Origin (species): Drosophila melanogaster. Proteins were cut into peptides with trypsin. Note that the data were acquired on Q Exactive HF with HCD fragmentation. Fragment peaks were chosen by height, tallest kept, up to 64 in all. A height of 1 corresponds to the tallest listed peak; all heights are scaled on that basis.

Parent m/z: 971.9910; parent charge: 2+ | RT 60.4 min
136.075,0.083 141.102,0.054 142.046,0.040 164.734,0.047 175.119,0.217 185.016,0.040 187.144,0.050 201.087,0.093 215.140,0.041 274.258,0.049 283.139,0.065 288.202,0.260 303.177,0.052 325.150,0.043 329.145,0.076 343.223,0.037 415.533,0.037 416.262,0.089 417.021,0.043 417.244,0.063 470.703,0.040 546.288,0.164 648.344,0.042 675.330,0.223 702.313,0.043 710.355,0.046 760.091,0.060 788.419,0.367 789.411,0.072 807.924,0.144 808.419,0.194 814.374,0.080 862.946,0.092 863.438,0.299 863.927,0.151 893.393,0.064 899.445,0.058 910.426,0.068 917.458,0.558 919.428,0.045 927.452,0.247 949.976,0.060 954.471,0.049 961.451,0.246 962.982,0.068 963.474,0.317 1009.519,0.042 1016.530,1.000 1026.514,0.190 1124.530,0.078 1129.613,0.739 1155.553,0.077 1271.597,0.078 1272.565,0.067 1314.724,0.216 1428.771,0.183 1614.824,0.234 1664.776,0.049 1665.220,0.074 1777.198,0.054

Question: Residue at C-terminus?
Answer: Arginine, R.

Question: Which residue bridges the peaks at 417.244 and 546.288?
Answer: The match is glutamate (E): gap 129.044, residue mass 129.043.

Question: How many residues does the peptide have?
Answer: Residue count: 16.

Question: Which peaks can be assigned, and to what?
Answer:
- 175.119: y1
- 288.202: y2
- 417.244: y3
- 546.288: y4
- 675.330: y5
- 788.419: y6
- 917.458: y7
- 1016.530: y8
- 1129.613: y9
- 1314.724: y10
- 1428.771: y11
- 1614.824: y13
- 807.924: y13^2
- 201.087: b2
- 329.145: b3
- 814.374: b7
- 927.452: b8
- 1026.514: b9
- 1155.553: b10
- 899.445: y7-H2O
- 862.946: y14-H2O^2
- 863.438: y14-NH3^2
- 910.426: b8-NH3
- 962.982: p-H2O^2
- 963.474: p-NH3^2
- 808.419: y13^2 isotope

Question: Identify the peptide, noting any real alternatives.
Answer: AEQGENK[+57.0215]IVELEEELR (0.90)

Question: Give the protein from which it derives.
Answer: Tropomyosin-1, isoforms 33/34 (Tm1, P49455), residues 183 to 198; it is shared, with other genes numbering 2.

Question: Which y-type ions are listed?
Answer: y1, y2, y3, y4, y5, y6, y7, y8, y9, y10, y11 and y13.